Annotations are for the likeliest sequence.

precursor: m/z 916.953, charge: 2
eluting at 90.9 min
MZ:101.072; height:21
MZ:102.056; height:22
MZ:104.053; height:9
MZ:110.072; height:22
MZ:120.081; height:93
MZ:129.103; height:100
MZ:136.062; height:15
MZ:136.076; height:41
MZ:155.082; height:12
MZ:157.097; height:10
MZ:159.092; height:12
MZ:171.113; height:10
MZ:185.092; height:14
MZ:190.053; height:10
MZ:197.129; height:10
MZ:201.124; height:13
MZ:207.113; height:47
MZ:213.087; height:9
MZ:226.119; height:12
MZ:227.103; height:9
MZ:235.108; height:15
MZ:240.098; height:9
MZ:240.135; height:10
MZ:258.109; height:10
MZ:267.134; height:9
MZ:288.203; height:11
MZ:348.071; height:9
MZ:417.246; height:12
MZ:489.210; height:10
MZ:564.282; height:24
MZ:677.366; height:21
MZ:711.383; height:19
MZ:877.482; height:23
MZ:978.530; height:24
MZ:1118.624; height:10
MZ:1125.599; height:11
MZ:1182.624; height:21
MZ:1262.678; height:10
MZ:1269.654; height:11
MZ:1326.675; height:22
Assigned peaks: {"288.203": "y2 +RL", "417.246": "y3 +E", "564.282": "y4 +M(+15.99)", "677.366": "y5 +L", "877.482": "y7 +SL", "978.530": "y8 +T", "1125.599": "y9 +F", "1182.624": "y10 +G", "1269.654": "y11 +S", "1326.675": "y12 +G", "235.108": "b2 +SF", "1118.624": "y10-CH4SO", "1262.678": "y12-CH4SO", "489.210": "b6-H2O", "207.113": "a2", "201.124": "internal SL", "102.056": "immonium E", "104.053": "immonium M", "120.081": "immonium F"}
Peptide candidates:
  SFGGGTGSGFTSLLM(+15.99)ERL (0.99)
Modified residues: oxidation on M15 | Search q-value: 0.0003 | Observed mass: 1831.891 Da

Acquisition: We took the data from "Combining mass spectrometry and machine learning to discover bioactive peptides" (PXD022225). Sample species: Mus musculus. The sample: material: brain; strain: C57BL/KS; genotype: Lepr db/+; health: lean control; time: age 15 weeks. These are peptides measured without any protease digest. Ions fragmented via HCD.